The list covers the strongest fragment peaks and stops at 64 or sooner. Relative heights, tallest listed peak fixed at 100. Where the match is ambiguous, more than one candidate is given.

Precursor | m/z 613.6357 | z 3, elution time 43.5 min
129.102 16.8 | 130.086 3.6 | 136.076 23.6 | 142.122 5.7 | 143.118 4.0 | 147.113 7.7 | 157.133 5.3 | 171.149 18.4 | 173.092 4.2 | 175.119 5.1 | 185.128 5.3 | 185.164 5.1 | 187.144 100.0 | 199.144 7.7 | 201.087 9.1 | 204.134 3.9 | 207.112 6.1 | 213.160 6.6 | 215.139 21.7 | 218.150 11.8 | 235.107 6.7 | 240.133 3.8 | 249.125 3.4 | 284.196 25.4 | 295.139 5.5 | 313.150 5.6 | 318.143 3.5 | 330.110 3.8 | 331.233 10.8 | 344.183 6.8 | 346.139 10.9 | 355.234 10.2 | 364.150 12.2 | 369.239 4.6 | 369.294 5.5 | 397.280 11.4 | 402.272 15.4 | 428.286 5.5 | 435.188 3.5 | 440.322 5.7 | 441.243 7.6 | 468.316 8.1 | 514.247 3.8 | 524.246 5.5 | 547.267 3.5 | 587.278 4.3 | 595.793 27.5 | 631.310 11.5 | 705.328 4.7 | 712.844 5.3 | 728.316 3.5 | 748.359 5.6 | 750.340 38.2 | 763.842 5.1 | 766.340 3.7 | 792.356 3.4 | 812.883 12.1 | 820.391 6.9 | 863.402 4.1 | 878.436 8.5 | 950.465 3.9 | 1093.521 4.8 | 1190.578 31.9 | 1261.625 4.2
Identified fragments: a2 (187.144) | y6 (750.340) | y10 (1190.578) | y10++ (595.793) | immonium Y (136.076) | b2 (215.139) | internal EAY (364.150) | y14++ (812.883) | y11++ (631.310) | internal EAY-H2O (346.139) | internal EA (201.087) | y7 (878.436) | internal PSQK (441.243) | b3 (344.183) | internal AY (235.107) | internal AY-CO (207.112) | y13++ (748.359) | internal PSQ (313.150) | y4 (524.246) | internal PSQ-H2O (295.139) | y12++ (712.844) | y9 (1093.521) | y10-NH3++ (587.278) | internal EA-CO (173.092) | y11 (1261.625) | internal EAYA (435.188) | y5-H2O++ (318.143) | y9++ (547.267)
Leading candidate: TIEAYAPSQKPEGERY, near certain, 99%
Modified residues: none; Formula: C81H123N21O28; Error: +0.3 ppm; Backbone bonds with an ion: 9 of 15; Measured neutral mass: 1837.885 Da; Cleavage: one end was not made by the enzyme

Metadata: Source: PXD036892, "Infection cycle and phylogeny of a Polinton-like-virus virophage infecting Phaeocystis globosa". The study isolates and characterises a virophage (PgVV-14T) that co-infects the alga Phaeocystis globosa together with the giant virus PgV-14T. Proteomics was done on purified viral particles, a virophage-only lysate, and infected versus control cells at early, middle and late infection (4, 6 and 8 h). Conditions of this sample: method: Q Exactive HF. The digestion used trypsin. Dissociation method: HCD.